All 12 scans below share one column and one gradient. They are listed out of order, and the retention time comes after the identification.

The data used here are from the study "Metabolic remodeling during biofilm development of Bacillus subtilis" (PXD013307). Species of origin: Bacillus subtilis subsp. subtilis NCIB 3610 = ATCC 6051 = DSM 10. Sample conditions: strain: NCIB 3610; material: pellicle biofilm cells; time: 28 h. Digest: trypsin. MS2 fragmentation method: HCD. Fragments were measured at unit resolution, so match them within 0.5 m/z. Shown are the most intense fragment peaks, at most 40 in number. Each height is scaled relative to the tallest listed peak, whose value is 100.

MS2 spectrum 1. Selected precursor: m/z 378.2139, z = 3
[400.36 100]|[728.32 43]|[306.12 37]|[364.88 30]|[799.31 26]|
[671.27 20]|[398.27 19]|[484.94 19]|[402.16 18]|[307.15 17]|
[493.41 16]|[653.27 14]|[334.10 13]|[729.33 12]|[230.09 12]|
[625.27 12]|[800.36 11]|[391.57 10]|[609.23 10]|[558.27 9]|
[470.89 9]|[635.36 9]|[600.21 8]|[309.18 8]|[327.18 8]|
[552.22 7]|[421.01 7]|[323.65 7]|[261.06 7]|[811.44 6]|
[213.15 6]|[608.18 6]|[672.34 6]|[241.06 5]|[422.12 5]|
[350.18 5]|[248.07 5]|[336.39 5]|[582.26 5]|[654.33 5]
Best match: FWAGLRPGTK
Match probability: 0.99
Runners-up: none found
Peak identities:
230.09,y_2-H2O
248.07,y_2
306.12,a_2
327.18,y_6-H2O 2+
334.10,b_2
336.39,y_6 2+
364.88,y_7 2+
400.36,y_8 2+
402.16,y_4
493.41,y_9 2+
558.27,y_5
671.27,y_6
672.34,y_6 13C
728.32,y_7
729.33,y_7 13C
799.31,y_8
800.36,y_8 13C
Elution time: 31.7 minutes

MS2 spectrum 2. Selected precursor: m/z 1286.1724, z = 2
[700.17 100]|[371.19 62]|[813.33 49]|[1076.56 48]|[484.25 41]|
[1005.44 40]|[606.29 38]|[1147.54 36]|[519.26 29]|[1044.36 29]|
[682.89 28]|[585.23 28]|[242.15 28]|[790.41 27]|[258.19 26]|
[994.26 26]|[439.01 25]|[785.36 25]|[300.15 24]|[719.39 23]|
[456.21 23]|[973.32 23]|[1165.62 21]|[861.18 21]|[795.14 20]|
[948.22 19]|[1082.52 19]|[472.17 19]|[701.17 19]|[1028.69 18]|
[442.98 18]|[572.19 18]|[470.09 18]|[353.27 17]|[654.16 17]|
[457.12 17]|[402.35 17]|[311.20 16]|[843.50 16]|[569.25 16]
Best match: AGIEITDIC(cam)LQPLAAGSAALSKDEK
Match probability: 0.99
Runners-up: none found
Peak identities:
242.15,b_3
258.19,y_2-H2O
353.27,b_4-H2O
371.19,b_4
456.21,a_5
484.25,b_5
519.26,y_4
585.23,b_6
606.29,y_5
700.17,b_7
701.17,b_7 13C
719.39,y_6
785.36,a_8
790.41,y_7
813.33,b_8
843.50,y_8-H2O
973.32,b_9
994.26,y_19 2+
1005.44,y_10
1076.56,y_11
1147.54,y_12
1165.62,y_22 2+
Elution time: 53.3 minutes

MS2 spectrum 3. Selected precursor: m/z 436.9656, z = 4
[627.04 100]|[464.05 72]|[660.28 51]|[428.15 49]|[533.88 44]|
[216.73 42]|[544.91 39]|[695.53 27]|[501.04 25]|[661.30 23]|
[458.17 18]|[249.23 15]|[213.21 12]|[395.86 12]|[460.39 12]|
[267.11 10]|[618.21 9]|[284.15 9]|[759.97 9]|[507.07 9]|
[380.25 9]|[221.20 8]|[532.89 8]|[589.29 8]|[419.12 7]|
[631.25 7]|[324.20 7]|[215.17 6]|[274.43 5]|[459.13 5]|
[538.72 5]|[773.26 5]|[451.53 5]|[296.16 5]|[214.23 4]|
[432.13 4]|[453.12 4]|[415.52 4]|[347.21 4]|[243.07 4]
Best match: ILEHWFENEDTRR
Match probability: 0.99
Runners-up: none found
Peak identities:
216.73,y_3 2+
395.86,y_6 2+
432.13,y_3
460.39,y_7 2+
464.05,y_10 3+
507.07,y_11 3+
533.88,y_8 2+
544.91,y_12 3+
627.04,y_9 2+
695.53,y_10 2+
759.97,y_11 2+
Elution time: 33.3 minutes

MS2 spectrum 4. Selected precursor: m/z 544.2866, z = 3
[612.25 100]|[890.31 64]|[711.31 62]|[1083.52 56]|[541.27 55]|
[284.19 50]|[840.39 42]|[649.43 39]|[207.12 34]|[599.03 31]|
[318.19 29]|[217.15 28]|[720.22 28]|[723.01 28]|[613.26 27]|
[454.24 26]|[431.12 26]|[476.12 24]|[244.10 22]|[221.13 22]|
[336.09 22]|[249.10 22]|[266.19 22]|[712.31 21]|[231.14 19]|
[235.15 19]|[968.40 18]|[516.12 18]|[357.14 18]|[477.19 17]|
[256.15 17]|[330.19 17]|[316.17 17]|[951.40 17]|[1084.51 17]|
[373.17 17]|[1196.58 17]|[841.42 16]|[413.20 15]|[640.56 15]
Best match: VSFTLDQEVASGLHK
Match probability: 0.99
Runners-up: none found
Peak identities:
266.19,y_2-H2O
284.19,y_2
316.17,b_3-H2O
454.24,y_4
541.27,y_5
599.03,y_11 2+
612.25,y_6
613.26,y_6 13C
649.43,y_12 2+
711.31,y_7
712.31,y_7 13C
723.01,y_13 2+
840.39,y_8
841.42,y_8 13C
968.40,y_9
1083.52,y_10
1084.51,y_10 13C
1196.58,y_11
Elution time: 40.1 minutes

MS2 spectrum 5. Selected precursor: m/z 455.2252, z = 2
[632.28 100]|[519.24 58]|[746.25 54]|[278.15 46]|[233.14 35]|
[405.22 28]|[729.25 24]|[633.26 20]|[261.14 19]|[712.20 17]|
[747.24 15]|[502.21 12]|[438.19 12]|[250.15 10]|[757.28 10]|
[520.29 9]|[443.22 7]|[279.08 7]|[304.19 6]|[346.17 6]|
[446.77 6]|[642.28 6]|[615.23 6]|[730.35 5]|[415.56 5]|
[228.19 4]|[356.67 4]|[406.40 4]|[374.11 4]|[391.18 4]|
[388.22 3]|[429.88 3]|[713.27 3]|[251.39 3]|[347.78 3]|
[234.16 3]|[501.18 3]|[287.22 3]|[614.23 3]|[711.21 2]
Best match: YNLNTER
Match probability: 0.99
Runners-up: none found
Peak identities:
250.15,a_2
261.14,b_2-NH3
278.15,b_2
287.22,y_2-NH3
304.19,y_2
374.11,b_3-NH3
388.22,y_3-NH3
391.18,b_3
405.22,y_3
406.40,y_3 13C
501.18,y_4-H2O
502.21,y_4-NH3
519.24,y_4
520.29,y_4 13C
614.23,y_5-H2O
615.23,y_5-NH3
632.28,y_5
633.26,y_5 13C
746.25,y_6
747.24,y_6 13C
Elution time: 20.4 minutes

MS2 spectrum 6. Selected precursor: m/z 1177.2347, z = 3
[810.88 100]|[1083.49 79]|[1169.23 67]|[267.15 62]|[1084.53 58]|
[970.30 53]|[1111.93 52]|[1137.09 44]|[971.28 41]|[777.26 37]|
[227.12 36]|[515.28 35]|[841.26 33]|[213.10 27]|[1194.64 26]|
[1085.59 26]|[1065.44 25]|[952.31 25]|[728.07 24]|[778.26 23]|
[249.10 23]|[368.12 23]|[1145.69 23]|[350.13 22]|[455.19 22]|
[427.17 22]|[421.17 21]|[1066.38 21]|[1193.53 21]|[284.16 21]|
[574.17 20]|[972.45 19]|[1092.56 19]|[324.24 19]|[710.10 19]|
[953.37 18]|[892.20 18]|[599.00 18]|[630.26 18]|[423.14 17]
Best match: EHTAC(cam)EIELPEPVSNGFPDVDTSIDFDVLRK
Match probability: 0.99
Runners-up: none found
Peak identities:
249.10,b_2-H2O
267.15,b_2
350.13,b_3-H2O
368.12,b_3
421.17,b_7 2+ or b_4-H2O
515.28,y_4
599.00,b_5
630.26,y_5
710.10,b_6-H2O
728.07,b_6
777.26,y_6
778.26,y_6 13C
841.26,b_7
892.20,y_7
952.31,b_8-H2O
953.37,b_8-H2O 13C
970.30,b_8
971.28,b_8 13C
1065.44,b_9-H2O
1066.38,b_9-H2O 13C
1083.49,b_9
1084.53,b_9 13C
1092.56,y_9
1111.93,b_20 2+
1169.23,b_21 2+
1193.53,y_10
Elution time: 56.3 minutes

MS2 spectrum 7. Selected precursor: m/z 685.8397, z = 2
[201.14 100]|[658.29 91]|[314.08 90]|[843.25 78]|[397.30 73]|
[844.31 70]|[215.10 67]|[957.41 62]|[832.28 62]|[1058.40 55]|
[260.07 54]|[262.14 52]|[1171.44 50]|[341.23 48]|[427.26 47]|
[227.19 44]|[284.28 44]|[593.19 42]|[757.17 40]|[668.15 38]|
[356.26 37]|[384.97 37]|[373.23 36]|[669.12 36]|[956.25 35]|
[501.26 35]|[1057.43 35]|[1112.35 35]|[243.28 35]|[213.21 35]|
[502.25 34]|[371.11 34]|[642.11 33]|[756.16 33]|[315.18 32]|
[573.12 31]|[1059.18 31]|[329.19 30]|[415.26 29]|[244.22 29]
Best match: SLLTLSYSDEDK
Match probability: 0.99
Runners-up: none found
Peak identities:
201.14,b_2
262.14,y_2
314.08,b_3
415.26,b_4
593.19,y_5
756.16,y_6
843.25,y_7
956.25,y_8
1057.43,y_9
Elution time: 40.5 minutes

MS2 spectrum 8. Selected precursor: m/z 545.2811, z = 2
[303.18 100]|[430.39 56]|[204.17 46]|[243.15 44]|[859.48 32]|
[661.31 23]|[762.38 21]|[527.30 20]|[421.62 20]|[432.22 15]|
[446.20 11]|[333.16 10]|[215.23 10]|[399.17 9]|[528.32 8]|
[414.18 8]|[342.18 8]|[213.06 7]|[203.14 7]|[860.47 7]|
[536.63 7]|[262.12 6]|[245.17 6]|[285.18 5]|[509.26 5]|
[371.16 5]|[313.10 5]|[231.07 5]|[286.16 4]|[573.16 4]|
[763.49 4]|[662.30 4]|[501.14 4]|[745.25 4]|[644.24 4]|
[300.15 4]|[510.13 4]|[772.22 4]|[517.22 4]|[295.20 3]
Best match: ETPTNTLASR
Match probability: 0.99
Runners-up: none found
Peak identities:
203.14,a_2
213.06,b_2-H2O
231.07,b_2
245.17,y_2-NH3
262.12,y_2
300.15,a_3
333.16,y_3
430.39,y_8 2+
446.20,y_4
644.24,b_6
661.31,y_6
662.30,y_6 13C
762.38,y_7
763.49,y_7 13C
859.48,y_8
860.47,y_8 13C
Elution time: 20.8 minutes

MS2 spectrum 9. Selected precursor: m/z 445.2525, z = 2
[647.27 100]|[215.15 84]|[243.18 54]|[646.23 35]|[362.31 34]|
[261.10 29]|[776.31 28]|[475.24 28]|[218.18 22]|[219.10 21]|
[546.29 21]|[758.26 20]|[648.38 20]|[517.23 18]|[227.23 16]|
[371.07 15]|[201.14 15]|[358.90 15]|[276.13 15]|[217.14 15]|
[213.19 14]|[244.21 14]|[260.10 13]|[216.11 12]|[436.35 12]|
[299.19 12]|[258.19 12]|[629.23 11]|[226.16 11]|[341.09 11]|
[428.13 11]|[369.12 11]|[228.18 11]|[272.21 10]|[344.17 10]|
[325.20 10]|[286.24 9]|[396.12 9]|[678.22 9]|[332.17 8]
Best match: LETALTNK
Match probability: 0.99
Runners-up: none found
Peak identities:
215.15,a_2
243.18,b_2
261.10,y_2
344.17,b_3
362.31,y_3
436.35,precursor-H2O 2+
475.24,y_4
546.29,y_5
629.23,b_6
647.27,y_6
648.38,y_6 13C
776.31,y_7
Elution time: 22.8 minutes

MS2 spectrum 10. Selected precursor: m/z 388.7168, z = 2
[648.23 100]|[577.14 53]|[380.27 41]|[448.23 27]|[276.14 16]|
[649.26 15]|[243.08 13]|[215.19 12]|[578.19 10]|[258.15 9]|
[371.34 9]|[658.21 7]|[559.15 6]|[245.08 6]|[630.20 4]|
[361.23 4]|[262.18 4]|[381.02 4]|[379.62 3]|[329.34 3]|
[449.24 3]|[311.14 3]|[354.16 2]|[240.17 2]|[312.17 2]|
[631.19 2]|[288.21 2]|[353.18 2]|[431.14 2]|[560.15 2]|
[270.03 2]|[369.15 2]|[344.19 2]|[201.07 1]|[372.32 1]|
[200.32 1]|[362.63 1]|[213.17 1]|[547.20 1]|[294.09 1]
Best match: KAESVSR
Match probability: 0.99
Runners-up: none found
Peak identities:
245.08,y_2-NH3
258.15,b_5 2+
262.18,y_2
311.14,b_3-H2O
329.34,b_3
361.23,y_3
448.23,y_4
449.24,y_4 13C
559.15,y_5-H2O
560.15,y_5-H2O 13C
577.14,y_5
578.19,y_5 13C
630.20,y_6-H2O
631.19,y_6-H2O 13C
648.23,y_6
649.26,y_6 13C
Elution time: 13.9 minutes

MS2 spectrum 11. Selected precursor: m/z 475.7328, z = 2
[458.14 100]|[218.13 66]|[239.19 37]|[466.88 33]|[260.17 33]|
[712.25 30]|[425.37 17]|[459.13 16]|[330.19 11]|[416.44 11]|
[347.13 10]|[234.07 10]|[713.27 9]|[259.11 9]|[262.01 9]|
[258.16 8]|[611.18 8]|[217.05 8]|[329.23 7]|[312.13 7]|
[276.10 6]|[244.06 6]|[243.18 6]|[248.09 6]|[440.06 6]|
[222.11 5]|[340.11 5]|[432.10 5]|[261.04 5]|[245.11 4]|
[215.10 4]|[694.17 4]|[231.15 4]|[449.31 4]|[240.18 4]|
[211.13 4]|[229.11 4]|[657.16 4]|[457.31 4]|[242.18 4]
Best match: THTATYEK
Match probability: 0.99
Runners-up: none found
Peak identities:
211.13,a_2
239.19,b_2
258.16,y_2-H2O
259.11,y_2-NH3
276.10,y_2
312.13,a_3
340.11,b_3
425.37,y_7 2+
466.88,precursor-H2O 2+
611.18,y_5
657.16,b_6-H2O
712.25,y_6
713.27,y_6 13C
Elution time: 14.8 minutes

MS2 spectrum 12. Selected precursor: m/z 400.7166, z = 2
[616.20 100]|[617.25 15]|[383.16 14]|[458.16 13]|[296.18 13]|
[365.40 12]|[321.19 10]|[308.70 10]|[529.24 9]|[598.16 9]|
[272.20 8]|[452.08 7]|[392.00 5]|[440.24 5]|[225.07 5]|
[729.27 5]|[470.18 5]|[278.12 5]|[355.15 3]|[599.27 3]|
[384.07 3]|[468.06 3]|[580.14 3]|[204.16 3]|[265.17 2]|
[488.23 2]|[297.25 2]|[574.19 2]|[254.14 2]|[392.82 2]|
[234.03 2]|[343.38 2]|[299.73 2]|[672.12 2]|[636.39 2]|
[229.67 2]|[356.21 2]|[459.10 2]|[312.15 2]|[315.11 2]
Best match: AISAHSSK
Match probability: 0.99
Runners-up: none found
Peak identities:
234.03,y_2
254.14,b_3-H2O
265.17,y_5 2+
272.20,b_3
308.70,y_6 2+
321.19,y_3
365.40,y_7 2+
440.24,y_4-H2O
458.16,y_4
459.10,y_4 13C
529.24,y_5
598.16,y_6-H2O
616.20,y_6
617.25,y_6 13C
729.27,y_7
Elution time: 14.2 minutes